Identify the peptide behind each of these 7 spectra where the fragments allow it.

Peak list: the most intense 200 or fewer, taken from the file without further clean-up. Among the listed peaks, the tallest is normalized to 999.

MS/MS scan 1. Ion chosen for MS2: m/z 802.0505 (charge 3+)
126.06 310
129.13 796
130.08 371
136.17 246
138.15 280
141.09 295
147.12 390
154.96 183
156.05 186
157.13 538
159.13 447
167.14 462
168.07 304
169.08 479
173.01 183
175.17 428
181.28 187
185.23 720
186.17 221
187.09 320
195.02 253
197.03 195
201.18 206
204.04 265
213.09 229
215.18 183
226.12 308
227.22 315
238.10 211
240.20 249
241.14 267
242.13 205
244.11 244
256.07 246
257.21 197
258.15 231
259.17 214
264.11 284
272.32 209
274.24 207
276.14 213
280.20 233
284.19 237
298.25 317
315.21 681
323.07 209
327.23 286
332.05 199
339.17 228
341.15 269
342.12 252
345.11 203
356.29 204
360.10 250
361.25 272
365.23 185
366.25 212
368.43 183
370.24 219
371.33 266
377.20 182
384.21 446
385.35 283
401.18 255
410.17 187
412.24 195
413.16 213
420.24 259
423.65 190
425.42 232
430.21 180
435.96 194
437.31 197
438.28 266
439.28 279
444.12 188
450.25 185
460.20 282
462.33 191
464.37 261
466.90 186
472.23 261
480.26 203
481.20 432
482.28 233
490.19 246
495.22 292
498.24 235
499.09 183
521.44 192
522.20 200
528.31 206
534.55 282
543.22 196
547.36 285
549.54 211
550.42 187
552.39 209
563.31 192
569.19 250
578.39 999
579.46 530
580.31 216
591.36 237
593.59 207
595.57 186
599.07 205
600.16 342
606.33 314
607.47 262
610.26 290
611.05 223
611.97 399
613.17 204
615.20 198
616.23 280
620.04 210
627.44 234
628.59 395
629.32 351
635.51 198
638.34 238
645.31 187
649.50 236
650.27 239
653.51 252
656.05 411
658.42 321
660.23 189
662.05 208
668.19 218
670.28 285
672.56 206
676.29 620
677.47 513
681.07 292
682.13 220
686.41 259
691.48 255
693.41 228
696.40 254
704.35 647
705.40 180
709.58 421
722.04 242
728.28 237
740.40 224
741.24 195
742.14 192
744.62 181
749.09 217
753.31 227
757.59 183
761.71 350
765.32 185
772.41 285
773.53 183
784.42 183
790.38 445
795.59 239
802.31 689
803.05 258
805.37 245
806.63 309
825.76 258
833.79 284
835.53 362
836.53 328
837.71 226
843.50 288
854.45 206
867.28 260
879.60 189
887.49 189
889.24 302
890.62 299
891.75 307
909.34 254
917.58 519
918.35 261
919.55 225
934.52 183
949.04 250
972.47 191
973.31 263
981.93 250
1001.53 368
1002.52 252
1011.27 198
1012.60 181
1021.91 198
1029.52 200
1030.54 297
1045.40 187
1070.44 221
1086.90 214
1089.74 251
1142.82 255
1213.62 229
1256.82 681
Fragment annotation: no ion series assigned
Likeliest peptide: unidentified

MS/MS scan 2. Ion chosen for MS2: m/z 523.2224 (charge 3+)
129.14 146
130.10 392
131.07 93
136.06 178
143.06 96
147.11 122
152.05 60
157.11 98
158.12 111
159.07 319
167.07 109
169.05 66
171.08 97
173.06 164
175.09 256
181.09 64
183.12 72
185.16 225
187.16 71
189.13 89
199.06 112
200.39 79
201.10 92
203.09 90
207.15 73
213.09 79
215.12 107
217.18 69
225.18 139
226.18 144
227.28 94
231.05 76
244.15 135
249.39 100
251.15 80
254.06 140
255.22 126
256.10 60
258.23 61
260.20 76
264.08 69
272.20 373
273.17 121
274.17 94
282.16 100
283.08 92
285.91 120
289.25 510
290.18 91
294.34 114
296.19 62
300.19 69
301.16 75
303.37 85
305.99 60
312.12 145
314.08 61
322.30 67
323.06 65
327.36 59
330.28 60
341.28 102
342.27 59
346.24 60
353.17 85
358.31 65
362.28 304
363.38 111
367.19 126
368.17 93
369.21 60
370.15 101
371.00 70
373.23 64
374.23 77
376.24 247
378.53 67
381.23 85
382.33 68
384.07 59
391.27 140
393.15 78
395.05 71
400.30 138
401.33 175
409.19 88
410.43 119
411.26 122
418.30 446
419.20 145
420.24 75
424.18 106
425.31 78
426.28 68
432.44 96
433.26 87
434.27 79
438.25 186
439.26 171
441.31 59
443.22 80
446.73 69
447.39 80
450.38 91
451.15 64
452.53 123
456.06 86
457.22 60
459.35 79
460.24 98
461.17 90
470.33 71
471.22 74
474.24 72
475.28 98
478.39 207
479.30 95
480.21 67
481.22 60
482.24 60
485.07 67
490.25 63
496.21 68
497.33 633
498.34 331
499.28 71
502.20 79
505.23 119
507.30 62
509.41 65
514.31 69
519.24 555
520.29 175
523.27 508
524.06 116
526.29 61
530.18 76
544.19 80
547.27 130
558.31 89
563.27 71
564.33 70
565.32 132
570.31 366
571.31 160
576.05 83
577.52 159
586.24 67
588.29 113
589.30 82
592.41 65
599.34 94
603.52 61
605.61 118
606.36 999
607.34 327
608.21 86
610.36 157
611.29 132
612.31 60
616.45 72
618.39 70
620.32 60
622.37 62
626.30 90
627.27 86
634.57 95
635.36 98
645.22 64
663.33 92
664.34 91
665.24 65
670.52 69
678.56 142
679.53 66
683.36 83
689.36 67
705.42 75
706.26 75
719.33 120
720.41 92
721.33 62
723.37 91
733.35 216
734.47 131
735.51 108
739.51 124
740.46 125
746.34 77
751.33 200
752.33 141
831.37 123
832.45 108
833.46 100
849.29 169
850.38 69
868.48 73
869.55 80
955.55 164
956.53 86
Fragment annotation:
y1-H2O: 157.11
W immonium: 159.07
b2-H3PO4: 167.07
y1: 175.09
y2-NH3: 215.12
y3-NH3: 272.20
y3: 289.25
y4: 418.30
y4 13C: 419.20
b4-H2O: 471.22
y5: 519.24
y5 13C: 520.29
b6-H3PO4: 565.32
y6-H2O: 588.29
y6: 606.36
y6 13C: 607.34
b6-H2O: 645.22
b6: 663.33
y7: 719.33
b7-H3PO4: 751.33
b7: 849.29
b7 13C: 850.38
Likeliest peptide: S(ph)PSHSSWLSTEGGR - 0.45 or SPS(ph)HSSWLSTEGGR - 0.40 or SPSHS(ph)SWLSTEGGR - 0.10
The peaks do not settle the modification site.

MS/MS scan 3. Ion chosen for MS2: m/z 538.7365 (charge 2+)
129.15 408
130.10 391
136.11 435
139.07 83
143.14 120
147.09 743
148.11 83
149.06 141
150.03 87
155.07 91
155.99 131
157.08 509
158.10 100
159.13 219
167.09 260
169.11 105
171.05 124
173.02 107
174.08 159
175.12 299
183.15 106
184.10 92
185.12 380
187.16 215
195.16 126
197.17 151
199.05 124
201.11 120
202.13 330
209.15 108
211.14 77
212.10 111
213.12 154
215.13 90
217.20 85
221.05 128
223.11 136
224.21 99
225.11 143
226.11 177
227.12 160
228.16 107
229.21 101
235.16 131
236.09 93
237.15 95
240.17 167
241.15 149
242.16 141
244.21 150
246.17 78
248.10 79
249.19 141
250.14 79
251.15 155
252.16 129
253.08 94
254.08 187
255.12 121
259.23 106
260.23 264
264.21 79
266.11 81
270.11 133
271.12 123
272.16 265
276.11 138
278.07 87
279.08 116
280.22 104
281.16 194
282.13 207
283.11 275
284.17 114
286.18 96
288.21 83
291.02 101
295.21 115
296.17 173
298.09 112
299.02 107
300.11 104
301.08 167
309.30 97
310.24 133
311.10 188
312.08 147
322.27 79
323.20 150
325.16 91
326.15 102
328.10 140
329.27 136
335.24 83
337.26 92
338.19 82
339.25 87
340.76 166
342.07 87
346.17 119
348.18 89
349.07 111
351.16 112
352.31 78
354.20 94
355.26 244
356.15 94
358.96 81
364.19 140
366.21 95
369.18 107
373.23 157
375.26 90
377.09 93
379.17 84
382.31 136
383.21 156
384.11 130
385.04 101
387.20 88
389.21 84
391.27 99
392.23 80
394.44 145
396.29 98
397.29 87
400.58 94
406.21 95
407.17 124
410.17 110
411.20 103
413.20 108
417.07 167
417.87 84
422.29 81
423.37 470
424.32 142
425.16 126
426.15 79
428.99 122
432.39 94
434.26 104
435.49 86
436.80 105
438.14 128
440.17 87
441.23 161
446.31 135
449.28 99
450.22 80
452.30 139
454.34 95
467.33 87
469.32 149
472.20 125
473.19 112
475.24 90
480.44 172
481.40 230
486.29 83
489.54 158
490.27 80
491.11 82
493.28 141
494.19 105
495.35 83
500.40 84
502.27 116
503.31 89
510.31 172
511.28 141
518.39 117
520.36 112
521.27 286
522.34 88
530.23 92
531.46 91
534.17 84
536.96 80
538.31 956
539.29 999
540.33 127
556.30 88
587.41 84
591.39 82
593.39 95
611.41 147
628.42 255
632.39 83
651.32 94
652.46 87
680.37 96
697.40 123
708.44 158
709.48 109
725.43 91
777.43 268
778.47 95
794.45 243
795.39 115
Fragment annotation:
y1-H2O: 129.15
Y immonium: 136.11
y1: 147.09
a2: 174.08
b2-NH3: 185.12
b2: 202.13
y2: 260.23
b3: 369.18
y3: 423.37
y3 13C: 424.32
b5-H3PO4: 441.23
b6-H3PO4: 556.30
y5: 651.32
y6: 708.44
y7-H3PO4: 777.43
y7-H3PO4 13C: 778.47
Likeliest peptide: SNS(ph)GLDYIK - 0.70 or S(ph)NSGLDYIK - 0.30
The peaks do not settle the modification site.

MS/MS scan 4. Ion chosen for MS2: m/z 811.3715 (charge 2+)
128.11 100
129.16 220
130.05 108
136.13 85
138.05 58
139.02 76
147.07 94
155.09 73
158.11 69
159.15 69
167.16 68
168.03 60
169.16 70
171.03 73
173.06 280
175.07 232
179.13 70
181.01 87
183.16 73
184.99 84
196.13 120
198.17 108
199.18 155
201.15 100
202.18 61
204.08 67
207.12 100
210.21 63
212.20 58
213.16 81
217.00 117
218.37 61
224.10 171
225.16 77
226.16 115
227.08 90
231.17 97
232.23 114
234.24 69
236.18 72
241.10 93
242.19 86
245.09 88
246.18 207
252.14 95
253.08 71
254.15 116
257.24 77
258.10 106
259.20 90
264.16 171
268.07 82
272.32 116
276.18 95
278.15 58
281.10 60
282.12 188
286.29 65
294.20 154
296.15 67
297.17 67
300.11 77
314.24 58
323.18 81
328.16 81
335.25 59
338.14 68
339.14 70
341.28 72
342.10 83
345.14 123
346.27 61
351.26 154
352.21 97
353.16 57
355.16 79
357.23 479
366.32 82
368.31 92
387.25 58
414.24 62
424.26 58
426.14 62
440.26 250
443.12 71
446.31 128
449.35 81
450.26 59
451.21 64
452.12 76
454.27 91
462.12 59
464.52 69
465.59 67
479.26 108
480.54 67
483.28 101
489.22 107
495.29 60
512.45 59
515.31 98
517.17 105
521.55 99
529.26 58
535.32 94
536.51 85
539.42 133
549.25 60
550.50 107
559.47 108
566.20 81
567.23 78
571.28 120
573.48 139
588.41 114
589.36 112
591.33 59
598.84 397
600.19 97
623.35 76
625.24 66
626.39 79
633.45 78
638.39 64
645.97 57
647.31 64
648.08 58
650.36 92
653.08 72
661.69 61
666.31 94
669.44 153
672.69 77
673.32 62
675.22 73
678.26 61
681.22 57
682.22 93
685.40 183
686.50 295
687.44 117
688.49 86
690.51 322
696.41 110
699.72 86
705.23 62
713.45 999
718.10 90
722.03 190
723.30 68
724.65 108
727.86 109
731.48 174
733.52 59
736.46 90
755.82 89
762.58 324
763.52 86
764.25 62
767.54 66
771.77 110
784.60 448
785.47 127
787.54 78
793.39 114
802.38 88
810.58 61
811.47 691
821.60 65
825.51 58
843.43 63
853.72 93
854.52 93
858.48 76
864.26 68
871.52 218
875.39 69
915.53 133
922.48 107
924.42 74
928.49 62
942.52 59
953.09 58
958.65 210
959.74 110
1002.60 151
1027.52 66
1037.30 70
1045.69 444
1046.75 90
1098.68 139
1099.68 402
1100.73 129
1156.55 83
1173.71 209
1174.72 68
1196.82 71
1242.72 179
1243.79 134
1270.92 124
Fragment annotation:
y1: 175.07
y2: 232.23
a3: 254.15
b3-H2O: 264.16
b3: 282.12
y3: 345.14
b4-H3PO4: 351.26
y4: 446.31
b4: 449.35
b5-H3PO4: 479.26
a5: 549.25
y5: 559.47
b6-H3PO4: 566.20
b6-NH3: 647.31
y14-H3PO4++: 690.51
a7: 723.30
p-H3PO4++: 762.58
y8-NH3: 767.54
y8: 784.60
y8 13C: 785.47
p-H2O++: 802.38
y9: 871.52
y10: 958.65
y10 13C: 959.74
y11: 1045.69
y11 13C: 1046.75
y12: 1173.71
y12 13C: 1174.72
y13-H3PO4: 1242.72
y13-H3PO4 13C: 1243.79
Likeliest peptide: GSHS(ph)QSSSPGALTLGR - 0.90
Cleavages seen: 11 of 15

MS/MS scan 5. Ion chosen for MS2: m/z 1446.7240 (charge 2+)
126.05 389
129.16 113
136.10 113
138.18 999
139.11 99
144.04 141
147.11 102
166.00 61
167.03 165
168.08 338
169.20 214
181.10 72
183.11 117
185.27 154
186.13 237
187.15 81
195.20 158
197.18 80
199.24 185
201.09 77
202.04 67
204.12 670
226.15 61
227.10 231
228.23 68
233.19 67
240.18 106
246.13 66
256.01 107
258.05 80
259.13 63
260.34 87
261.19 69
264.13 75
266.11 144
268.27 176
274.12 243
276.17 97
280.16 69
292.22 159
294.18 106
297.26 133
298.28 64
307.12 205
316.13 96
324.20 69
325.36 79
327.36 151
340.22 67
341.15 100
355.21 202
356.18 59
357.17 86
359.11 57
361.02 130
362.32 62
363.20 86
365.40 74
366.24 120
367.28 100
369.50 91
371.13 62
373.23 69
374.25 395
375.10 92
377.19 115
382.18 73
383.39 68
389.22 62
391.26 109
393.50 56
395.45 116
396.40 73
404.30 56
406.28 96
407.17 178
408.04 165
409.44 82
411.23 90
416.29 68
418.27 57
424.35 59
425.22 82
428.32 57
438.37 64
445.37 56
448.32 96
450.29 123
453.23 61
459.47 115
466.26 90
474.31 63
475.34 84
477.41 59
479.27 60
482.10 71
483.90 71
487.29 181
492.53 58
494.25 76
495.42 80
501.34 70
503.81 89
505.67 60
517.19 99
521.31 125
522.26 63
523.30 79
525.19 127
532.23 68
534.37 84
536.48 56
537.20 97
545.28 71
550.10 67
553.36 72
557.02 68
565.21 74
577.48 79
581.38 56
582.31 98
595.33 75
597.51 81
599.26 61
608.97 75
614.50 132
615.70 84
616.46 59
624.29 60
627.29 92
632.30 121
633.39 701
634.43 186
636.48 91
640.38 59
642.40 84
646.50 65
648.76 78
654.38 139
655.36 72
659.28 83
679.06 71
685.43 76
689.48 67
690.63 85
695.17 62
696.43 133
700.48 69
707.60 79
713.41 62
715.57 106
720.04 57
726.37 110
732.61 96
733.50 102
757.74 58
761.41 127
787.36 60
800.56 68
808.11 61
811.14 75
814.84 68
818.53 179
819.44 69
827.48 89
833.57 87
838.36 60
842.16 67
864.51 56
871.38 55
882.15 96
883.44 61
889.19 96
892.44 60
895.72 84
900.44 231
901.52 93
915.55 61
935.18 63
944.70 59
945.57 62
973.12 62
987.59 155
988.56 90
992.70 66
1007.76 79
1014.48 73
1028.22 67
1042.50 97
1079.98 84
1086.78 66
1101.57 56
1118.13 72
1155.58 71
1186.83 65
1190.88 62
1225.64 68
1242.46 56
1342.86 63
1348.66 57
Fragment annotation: no ion series assigned
Likeliest peptide: unknown

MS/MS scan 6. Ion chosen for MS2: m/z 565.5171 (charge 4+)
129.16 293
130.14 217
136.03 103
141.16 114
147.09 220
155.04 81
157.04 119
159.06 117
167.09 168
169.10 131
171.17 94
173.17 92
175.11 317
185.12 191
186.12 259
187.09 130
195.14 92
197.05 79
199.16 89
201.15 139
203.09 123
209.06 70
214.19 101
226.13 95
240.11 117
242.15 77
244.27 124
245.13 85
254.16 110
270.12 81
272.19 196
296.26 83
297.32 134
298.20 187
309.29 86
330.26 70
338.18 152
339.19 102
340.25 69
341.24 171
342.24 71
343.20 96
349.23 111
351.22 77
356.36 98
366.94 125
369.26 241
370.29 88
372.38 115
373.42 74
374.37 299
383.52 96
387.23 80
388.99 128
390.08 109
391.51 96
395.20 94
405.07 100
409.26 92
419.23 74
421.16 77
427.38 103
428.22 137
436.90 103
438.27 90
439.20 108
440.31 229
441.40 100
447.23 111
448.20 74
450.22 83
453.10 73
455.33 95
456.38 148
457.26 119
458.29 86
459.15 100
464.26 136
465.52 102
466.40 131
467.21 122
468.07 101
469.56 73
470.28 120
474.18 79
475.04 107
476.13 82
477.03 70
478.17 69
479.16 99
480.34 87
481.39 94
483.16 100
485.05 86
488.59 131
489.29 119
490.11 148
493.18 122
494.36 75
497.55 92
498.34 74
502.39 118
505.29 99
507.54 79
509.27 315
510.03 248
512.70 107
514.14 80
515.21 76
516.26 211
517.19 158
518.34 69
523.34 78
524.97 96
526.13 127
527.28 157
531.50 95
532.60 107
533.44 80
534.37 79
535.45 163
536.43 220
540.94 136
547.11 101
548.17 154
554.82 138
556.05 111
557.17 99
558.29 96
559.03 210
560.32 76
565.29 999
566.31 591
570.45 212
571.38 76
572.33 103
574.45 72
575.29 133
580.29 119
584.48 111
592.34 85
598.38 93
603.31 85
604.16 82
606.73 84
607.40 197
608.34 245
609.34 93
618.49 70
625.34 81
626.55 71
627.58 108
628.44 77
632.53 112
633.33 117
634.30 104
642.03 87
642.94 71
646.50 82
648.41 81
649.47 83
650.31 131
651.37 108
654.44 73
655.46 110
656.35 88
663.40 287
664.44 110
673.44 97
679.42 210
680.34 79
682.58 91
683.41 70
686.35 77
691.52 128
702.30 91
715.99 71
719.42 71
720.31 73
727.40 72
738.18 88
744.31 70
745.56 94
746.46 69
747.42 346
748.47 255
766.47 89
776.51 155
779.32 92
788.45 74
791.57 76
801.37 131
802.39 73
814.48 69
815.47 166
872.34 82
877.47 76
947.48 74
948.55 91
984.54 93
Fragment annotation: no ion series assigned
Likeliest peptide: no confident match

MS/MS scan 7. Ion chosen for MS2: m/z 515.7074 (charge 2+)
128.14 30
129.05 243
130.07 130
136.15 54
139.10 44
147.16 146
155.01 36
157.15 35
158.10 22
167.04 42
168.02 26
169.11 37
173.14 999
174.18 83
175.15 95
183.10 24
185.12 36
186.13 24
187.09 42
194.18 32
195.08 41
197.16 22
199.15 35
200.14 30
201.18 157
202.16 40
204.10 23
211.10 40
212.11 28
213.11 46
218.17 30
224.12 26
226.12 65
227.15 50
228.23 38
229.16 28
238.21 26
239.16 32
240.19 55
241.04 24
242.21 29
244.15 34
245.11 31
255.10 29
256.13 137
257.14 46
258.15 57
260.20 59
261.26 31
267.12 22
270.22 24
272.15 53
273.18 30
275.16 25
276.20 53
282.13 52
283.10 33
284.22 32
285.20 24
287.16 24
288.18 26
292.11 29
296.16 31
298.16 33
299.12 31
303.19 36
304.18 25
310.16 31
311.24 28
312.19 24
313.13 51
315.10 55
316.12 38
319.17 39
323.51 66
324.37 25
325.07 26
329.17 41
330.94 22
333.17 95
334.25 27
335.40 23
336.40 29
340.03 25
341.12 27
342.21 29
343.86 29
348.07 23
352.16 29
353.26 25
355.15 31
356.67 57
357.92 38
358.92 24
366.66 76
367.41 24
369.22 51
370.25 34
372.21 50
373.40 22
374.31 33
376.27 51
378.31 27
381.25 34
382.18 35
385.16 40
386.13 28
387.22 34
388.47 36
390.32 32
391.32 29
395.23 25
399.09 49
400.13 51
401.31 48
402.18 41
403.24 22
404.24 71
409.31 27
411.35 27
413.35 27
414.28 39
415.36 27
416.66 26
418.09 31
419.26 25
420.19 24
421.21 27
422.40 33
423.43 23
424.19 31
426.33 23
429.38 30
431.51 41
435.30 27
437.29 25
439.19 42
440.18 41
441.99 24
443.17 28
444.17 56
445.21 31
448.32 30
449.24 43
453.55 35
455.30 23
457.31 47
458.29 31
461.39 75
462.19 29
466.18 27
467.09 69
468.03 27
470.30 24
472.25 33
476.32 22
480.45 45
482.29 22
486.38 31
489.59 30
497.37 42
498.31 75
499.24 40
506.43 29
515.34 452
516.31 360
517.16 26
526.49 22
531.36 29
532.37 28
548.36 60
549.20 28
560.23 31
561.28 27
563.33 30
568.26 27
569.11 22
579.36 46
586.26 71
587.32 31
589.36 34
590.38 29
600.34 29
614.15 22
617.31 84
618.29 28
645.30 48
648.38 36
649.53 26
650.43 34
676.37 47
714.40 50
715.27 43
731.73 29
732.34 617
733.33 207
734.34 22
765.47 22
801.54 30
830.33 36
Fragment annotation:
y1-H2O: 129.05
y1: 147.16
a2: 173.14
b2: 201.18
y2: 276.20
y3: 333.17
y4: 404.24
y6: 548.36
y6 13C: 549.20
b7-H3PO4: 600.34
y7-H3PO4: 617.31
y7-H3PO4 13C: 618.29
y8-H3PO4: 732.34
y8-H3PO4 13C: 733.33
Likeliest peptide: SLDS(ph)SGAGEK - 0.98
Cleavages seen: 6 of 9

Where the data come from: Organism(s): Mus musculus. Instrument: Orbitrap Fusion Lumos. Fragment m/z values are accurate only to about 0.5.